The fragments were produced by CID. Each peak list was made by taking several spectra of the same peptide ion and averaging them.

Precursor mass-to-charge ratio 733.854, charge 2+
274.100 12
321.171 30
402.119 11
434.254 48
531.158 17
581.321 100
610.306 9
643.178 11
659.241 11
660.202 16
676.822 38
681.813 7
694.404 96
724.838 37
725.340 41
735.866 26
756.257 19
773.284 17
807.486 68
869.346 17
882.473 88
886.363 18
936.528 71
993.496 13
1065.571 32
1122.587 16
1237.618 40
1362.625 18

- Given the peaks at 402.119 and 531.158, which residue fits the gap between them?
  The gap comes to 129.039. The residue that fits is glutamate (E), residue mass 129.043.

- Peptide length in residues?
  The peptide has 13 residues.

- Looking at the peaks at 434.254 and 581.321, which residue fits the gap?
  Spacing 147.067 -> phenylalanine (F), residue mass 147.068.

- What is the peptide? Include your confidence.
  NDN[Deamidated]GEELLFLSSK
Assignment confidence: 98%

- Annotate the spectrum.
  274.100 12 unknown
321.171 30 y3
402.119 11 b4
434.254 48 y4
531.158 17 b5
581.321 100 y5
610.306 9 y11-H2O^2
643.178 11 b6-NH3
659.241 11 unknown
660.202 16 b6
676.822 38 y12^2
681.813 7 unknown
694.404 96 y6
724.838 37 prec-H2O^2
725.340 41 prec-H2O^2 13C
735.866 26 unknown
756.257 19 b7-NH3
773.284 17 b7
807.486 68 y7
869.346 17 b8-NH3
882.473 88 unknown
886.363 18 b8
936.528 71 y8
993.496 13 unknown
1065.571 32 y9
1122.587 16 y10
1237.618 40 y11
1362.625 18 unknown

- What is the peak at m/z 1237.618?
  The peak at m/z 1237.618 comes from y11, that is, the last 11 residues (NGEELLFLSSK), charge 1+.

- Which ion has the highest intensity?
  m/z 581.321 is due to y5, that is, the last 5 residues (FLSSK), charge 1+.